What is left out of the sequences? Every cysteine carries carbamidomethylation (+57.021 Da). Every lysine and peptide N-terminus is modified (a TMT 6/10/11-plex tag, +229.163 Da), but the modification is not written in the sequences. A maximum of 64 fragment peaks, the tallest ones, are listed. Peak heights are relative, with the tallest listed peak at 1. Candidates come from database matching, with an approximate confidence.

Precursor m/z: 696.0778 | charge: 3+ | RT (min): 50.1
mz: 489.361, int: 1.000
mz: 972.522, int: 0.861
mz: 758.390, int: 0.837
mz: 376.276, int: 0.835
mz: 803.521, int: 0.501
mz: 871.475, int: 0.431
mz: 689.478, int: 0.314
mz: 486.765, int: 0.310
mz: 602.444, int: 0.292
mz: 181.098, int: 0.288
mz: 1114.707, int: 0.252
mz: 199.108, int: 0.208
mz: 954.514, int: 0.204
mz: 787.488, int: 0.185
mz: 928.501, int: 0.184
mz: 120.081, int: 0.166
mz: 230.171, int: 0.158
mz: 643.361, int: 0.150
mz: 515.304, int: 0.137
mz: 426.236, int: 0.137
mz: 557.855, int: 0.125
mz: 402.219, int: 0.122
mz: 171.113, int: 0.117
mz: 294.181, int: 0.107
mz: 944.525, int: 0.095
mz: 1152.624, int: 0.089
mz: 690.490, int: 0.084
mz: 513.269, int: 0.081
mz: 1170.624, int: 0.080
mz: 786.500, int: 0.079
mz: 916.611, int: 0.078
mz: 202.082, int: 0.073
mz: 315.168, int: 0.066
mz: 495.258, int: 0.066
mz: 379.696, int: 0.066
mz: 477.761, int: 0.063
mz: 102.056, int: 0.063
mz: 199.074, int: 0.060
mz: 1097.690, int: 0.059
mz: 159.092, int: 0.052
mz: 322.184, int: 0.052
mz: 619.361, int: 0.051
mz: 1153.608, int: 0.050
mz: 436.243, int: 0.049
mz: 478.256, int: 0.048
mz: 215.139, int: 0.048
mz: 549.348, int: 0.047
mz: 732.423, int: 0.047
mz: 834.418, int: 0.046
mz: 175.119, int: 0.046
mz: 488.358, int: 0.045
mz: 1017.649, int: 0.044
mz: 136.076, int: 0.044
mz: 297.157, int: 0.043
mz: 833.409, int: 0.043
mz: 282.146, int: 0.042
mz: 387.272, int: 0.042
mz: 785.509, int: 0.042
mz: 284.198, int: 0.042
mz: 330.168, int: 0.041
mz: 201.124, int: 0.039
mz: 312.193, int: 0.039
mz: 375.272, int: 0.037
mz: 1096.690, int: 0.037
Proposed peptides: {"GDLQDLTPTINSLIK": 0.99}
Molecular formula: C87[13C]8H162N20[15N]2O29
Theoretical neutral mass: 2085.2087 Da
Explained intensity: 79%
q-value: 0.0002
Protein match: eIF-2-alpha kinase GCN2 (Eif2ak4, D4A7V9)
Order not shown by the fragments: G1-D2
Peak identities: y(1) 376.276 | y(2) 489.361 | y(3) 602.444 | y(4) 689.478 | y(5) 803.521 | y(6) 916.611 | y(7) 1017.649 | y(8) 1114.707 | y(8)^2+ 557.855 | b(2) 402.219 | b(3) 515.304 | b(4) 643.361 | b(5) 758.390 | b(6) 871.475 | b(7) 972.522 | b(9) 1170.624 | y(5)-H2O 785.509 | y(5)-NH3 786.500 | y(8)-H2O 1096.690 | y(8)-NH3^2+ 549.348 | b(7)-H2O 954.514 | a(7) 944.525 | int. TP-CO 171.113 | int. TP-H2O 181.098 | int. TP 199.108 | int. SL 201.124 | int. NS 202.082 | int. LT 215.139 | int. LTP-H2O 294.181 | int. INS-H2O 297.157 | int. LTP 312.193 | int. INS 315.168 | int. DLT 330.168 | int. PTIN 426.236 | int. PTINS 513.269 | intact tag 230.171

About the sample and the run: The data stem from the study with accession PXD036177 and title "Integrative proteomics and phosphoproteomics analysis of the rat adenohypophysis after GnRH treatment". The sample was prepared from Rattus norvegicus. Experimental condition: material: adenohypophysis; multiplexed conditions: negative control and GnRH (gonadorelin) treated. The proteins were cleaved with trypsin. MS2 spectra: HCD, acquired on Q Exactive HF.